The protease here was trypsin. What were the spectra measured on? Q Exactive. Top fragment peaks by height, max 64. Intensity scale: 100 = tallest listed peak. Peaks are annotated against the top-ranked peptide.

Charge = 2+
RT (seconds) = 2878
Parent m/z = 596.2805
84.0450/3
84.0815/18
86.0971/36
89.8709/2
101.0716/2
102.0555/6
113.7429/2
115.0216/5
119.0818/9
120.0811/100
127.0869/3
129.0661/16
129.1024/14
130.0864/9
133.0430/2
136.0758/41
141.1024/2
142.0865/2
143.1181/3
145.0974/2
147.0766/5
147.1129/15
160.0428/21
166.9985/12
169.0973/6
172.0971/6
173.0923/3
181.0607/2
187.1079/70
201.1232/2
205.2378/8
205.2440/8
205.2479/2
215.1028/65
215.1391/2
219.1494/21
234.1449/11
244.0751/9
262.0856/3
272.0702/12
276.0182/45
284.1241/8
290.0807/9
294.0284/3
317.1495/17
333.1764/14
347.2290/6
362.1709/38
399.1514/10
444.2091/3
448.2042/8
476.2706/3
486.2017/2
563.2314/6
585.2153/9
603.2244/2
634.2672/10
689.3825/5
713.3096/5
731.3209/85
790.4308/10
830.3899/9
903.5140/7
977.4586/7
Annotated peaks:
ion	m/z
y(1) +K	147.1129
y(3) +GE	333.1764
y(4) +D	448.2042
y(5) +D	563.2314
y(6) +A	634.2672
y(7) +P	731.3209
y(8) +V	830.3899
y(9) +F	977.4586
b(2) +DV	215.1028
b(3) +F	362.1709
y(1)-H2O	129.1024
y(1)-NH3	130.0864
y(7)-H2O	713.3096
a(2)	187.1079
int(PA-CO)	141.1024
int(PA)	169.0973
int(PAD)	284.1241
int(PADD)	399.1514
int(PADDGE)	585.2153
Imm-E-H2O	84.0450
Imm-K-NH3	84.0815
Imm-E	102.0555
Imm-F	120.0811
ID: DVFVPADDGEK 0.99
Modifications: none; Calculated monoisotopic mass: 1190.5455 Da; Precursor error: +0.8 ppm; Explained intensity: 59%; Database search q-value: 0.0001; Precursor neutral mass: 1190.546 Da; Residues whose order the peaks leave open: D1-V2, G9-E10